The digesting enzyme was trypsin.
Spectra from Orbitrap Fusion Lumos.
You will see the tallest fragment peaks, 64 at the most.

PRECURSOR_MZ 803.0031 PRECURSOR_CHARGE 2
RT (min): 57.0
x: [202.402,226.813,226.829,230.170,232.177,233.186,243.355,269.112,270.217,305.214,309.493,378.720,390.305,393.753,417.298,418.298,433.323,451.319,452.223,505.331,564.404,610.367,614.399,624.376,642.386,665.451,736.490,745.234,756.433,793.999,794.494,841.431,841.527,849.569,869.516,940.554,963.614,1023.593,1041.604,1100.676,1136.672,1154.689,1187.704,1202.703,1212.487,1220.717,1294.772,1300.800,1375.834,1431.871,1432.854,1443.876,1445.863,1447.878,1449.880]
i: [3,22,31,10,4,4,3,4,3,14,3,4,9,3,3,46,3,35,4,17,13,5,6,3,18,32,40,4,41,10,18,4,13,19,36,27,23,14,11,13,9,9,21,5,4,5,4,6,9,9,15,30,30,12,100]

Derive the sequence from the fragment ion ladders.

The neutral mass calculated from the precursor m/z 803.0031 and charge 2+ is 1603.992 Da.

Beginning at water plus a proton (19.018), read the y ions from the C-terminus:
y1 451.319: +432.301 = K(+304.21)
y2 564.404: +113.085 = L/I
y3 665.451: +101.047 = T
y4 736.490: +71.039 = A
y5 849.569: +113.079 = L/I
y6 963.614: +114.045 = N
y7 1100.676: +137.062 = H
y8 1187.704: +87.028 = S
Subtract the last y ion from the whole peptide (MH+): 417.29 = L/I with the terminal +304.21

b ladder (N-terminus first), start = proton (1.007):
b1 418.298: +417.291 = L/I with the terminal +304.21
b2 505.331: +87.033 = S
b3 642.386: +137.055 = H
b4 756.433: +114.047 = N
b5 869.516: +113.083 = L/I
b6 940.554: +71.038 = A
b7 1041.604: +101.050 = T
b8 1154.689: +113.085 = L/I
Subtracting water and the last b ion from MH+: 432.30 = K(+304.21)

The peptide (tmtpro)-LSHNIATLK(tmtpro) is the match, with a theoretical mass of 1603.991 Da. Note that the steps do not separate L from I.

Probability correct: 0.99
Assigned peaks: {"cleaved tag": 305.21, "b4^2": 378.72, "a1": 390.31, "b1": 418.30, "y1": 451.32, "internal SHNI": 452.22, "b2": 505.33, "y2": 564.40, "a3": 614.40, "b3-H2O": 624.38, "b3": 642.39, "y3": 665.45, "y4": 736.49, "b4": 756.43, "precursor-H2O^2": 794.00, "precursor-NH3^2": 794.49, "a5": 841.53, "y5": 849.57, "b5": 869.52, "b6": 940.55, "y6": 963.61, "b7-H2O": 1023.59, "b7": 1041.60, "y7": 1100.68, "b8-H2O": 1136.67, "b8": 1154.69, "y8": 1187.70}